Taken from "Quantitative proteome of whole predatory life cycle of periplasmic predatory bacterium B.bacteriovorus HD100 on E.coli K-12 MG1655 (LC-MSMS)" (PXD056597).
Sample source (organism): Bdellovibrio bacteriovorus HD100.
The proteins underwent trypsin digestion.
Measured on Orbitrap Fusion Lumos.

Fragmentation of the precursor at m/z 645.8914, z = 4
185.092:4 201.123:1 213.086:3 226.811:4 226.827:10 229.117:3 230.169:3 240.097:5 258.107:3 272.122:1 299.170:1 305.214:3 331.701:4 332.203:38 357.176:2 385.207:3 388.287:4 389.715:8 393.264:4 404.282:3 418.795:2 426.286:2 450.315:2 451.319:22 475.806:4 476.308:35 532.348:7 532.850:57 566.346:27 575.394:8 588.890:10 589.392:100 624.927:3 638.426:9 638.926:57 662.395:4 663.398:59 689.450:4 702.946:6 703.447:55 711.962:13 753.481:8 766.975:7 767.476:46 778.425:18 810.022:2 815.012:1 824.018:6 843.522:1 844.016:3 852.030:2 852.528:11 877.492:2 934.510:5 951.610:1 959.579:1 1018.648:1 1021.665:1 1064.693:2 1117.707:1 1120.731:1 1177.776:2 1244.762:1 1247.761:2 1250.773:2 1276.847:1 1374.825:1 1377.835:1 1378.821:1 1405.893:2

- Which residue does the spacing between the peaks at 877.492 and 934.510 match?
  The match is glycine (G): gap 57.018, residue mass 57.021.

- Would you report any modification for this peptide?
  Yes. Mods: a TMTpro tag on the N-terminus, a TMTpro tag on K2 and a TMTpro tag on K15.

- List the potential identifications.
  #1 (+304.21)-VK(+304.21)DIIVEQLGVDPDK(+304.21) [secure, 99%]

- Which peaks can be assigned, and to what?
  185.09 int DP-CO
201.12 int DI-CO
213.09 int DP
229.12 int DI
240.10 int EQ-H2O
258.11 int EQ
272.12 int GVD
299.17 int QLG
305.21 cleaved tag
332.20 y3²⁺
357.18 int VEQ
385.21 int LGVD
389.72 y4²⁺
404.28 b1
418.80 b2²⁺
451.32 y1
476.31 b3²⁺
532.85 b4²⁺
566.35 y2
589.39 b5²⁺
638.93 b6²⁺
663.40 y3
703.45 b7²⁺
767.48 b8²⁺
778.43 y4
815.01 b9-H2O²⁺
824.02 b9²⁺
843.52 b10-H2O²⁺
844.02 b10-NH3²⁺
852.53 b10²⁺
877.49 y5
934.51 y6
951.61 b3
959.58 b12²⁺
1064.69 b4
1177.78 b5
1276.85 b6
1405.89 b7

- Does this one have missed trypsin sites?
  Yes: after K2 (1 in all).

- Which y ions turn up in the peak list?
  y1, y2, y3, y4, y5 and y6.

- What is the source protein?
  Acyl carrier protein (acpP, Q6MLJ8), residues 7 to 21.